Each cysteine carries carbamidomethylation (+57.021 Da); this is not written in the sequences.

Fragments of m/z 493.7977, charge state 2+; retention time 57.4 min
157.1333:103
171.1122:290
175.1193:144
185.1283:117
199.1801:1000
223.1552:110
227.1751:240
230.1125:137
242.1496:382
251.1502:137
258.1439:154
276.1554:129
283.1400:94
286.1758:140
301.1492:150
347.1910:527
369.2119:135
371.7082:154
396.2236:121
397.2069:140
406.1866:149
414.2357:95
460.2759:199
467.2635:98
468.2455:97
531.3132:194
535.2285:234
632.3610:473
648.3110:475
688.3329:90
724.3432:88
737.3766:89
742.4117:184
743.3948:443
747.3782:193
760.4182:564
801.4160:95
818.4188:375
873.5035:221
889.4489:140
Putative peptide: ILQTAIAEK (almost certain)
Modified residues: none
Calculated mass: 985.5808 Da
Matched intensity: 60%
Protein: Methionine synthase (metH, Q9I2Q2)
Species: Pseudomonas aeruginosa
Explained peaks: 199.18: a2; 760.42: y7; 347.19: y3; 632.36: y6; 743.39: y7-17; 227.18: b2; 873.50: y8; 460.28: y4; 531.31: y5; 742.41: y7-18; 371.71: y7-18(2+); 258.14: y2-18; 301.15: internal QTA; 286.18: internal TAI; 230.11: internal QT; 276.16: y2; 185.13: internal AI; 157.13: internal AI-28; 414.24: internal LQTA; 283.14: internal QTA-18
Another precursor seems to contribute: VAAVLEACR, 2+, precursor 494.77. Ions: 171.11: b2; 175.12: y1; 242.15: b3; 406.19: y3; 535.23: y4; 648.31: y5; 747.38: y6; 818.42: y7; 889.45: y8

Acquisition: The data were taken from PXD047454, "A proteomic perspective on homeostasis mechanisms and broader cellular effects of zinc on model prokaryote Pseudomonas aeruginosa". In terms of species, the sample is from Pseudomonas aeruginosa PAO1. The sample: material: cells; medium: M9 minimal medium; time: 16 h (mid-log phase). The peptides come from proteins digested with trypsin. Run on Q Exactive.